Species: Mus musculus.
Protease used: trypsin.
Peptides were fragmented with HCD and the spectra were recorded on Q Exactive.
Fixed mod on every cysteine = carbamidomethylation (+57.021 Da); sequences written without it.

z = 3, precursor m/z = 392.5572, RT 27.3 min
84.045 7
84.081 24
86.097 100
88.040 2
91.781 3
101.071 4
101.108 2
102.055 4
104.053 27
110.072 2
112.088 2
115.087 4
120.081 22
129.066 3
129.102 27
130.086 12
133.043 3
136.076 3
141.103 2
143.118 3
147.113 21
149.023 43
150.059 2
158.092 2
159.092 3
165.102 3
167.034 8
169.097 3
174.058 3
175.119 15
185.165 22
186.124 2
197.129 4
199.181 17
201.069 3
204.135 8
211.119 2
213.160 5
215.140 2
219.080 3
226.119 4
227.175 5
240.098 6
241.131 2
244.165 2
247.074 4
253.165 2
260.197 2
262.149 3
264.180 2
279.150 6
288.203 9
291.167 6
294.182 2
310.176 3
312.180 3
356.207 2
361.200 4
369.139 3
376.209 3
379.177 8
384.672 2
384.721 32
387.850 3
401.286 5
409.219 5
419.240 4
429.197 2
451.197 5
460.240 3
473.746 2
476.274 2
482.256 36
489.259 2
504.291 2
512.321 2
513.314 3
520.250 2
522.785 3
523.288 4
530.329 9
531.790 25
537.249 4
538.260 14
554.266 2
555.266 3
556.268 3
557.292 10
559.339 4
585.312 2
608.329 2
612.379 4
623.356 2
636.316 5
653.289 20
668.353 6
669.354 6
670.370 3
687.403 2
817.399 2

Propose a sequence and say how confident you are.
LVTRAAICSGK
Match probability: 99%

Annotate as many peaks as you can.
84.081: immonium K-17; 86.097: immonium L/I; 101.108: immonium K; 112.088: immonium R-17; 129.102: y1-18; 130.086: y1-17; 133.043: immonium C(cam); 147.113: y1; 185.165: a2; 186.124: y2-18; 204.135: y2; 213.160: b2; 291.167: y3; 451.197: y4; 473.746: y9-17^2; 482.256: y9^2; 522.785: y10-18^2; 523.288: y10-18^2 13C; 531.790: y10^2; 612.379: b6

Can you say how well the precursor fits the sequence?
Theoretical m/z 392.5570; mass error +0.5 ppm.

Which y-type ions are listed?
y1, y2, y3, y4, y9 and y10.

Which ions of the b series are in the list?
b2 and b6.

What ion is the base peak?
m/z 86.097: immonium L/I, the immonium ion of leucine or isoleucine.